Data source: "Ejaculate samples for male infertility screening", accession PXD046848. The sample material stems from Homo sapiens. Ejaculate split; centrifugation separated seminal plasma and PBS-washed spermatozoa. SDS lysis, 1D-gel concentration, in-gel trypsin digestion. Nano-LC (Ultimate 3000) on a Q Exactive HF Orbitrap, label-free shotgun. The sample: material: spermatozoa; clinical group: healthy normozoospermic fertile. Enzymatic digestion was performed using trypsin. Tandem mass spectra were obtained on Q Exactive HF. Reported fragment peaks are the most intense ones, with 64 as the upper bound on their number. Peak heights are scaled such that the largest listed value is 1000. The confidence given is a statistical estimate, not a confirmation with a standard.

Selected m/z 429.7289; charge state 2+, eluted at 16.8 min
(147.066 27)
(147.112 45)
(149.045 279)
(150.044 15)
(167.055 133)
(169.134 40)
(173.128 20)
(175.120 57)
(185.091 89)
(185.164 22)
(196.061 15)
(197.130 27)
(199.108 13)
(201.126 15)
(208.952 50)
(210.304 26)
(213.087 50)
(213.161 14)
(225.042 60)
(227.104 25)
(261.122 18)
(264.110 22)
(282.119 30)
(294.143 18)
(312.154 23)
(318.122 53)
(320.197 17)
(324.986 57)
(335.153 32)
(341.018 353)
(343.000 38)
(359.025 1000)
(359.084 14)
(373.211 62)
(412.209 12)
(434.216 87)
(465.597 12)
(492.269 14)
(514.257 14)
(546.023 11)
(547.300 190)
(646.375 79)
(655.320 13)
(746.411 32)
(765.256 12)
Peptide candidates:
  DPVLVC[+57.0215]R | 0.99
Chemical formula: C36H63N11O11S
Intensity explained: 21%
Bond coverage: 5 of 6
Taxon: Homo sapiens
Residues the ladder does not order: D1-P2
Fragment matches:
175.120  y1
185.091  a2
213.087  b2
294.143  b3-H2O
312.154  b3
318.122  y2-NH3
335.153  y2
434.216  y3
547.300  y4
646.375  y5